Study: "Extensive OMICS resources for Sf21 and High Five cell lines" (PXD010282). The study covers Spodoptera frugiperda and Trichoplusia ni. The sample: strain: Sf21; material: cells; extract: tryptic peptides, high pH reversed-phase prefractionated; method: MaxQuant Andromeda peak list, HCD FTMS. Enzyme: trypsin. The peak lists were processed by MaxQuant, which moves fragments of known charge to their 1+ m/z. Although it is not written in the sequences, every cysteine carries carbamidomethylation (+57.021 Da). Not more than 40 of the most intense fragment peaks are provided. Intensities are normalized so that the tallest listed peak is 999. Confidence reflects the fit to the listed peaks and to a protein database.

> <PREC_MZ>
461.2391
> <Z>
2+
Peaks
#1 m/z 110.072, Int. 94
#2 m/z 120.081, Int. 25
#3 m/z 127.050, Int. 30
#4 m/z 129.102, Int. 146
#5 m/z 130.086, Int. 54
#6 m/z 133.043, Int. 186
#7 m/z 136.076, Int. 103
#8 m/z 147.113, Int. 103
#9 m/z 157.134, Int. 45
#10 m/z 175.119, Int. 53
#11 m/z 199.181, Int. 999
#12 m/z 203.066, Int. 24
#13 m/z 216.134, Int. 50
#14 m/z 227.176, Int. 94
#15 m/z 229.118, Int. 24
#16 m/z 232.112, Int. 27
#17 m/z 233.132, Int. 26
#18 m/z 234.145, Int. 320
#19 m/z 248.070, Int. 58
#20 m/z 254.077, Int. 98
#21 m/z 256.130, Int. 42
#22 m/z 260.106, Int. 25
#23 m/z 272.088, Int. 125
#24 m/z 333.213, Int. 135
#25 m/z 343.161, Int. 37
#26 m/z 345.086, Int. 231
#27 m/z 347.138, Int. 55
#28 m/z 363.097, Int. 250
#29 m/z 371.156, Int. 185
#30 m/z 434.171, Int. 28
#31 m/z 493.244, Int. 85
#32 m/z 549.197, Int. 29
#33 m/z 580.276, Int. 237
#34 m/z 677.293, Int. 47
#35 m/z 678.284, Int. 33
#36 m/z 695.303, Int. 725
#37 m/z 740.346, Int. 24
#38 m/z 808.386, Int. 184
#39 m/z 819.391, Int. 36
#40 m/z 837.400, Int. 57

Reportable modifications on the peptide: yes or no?
No, there is none to report.

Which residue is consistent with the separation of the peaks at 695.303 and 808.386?
The spacing of 113.083 matches leucine or isoleucine (L/I), whose residue mass is 113.084.

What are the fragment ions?
y1 = 147.113; y2 = 234.145; y3 = 333.213; y4 = 493.244; y5 = 580.276; y6 = 695.303; y7 = 808.386; b2 = 227.176; y1-H2O = 129.102; y1-NH3 = 130.086; y2-H2O = 216.134; y6-H2O = 677.293; a2 = 199.181; internal DS = 203.066; internal ID = 229.118; internal CV-CO = 232.112; internal SC = 248.070; internal CV = 260.106; internal DSC-H2O = 345.086; internal SCV = 347.138; internal DSC = 363.097; internal SCVS = 434.171; Imm-C(cam) = 133.043

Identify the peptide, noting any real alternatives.
LIDSCVSK
Est. probability: 0.99

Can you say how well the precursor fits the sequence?
Calc. m/z 461.2391, error -0.1 ppm.

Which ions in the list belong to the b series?
b2.

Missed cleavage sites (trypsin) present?
There are none.

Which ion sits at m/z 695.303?
What appears at m/z 695.303 is y6, namely the last 6 residues (DSCVSK), charge 1+.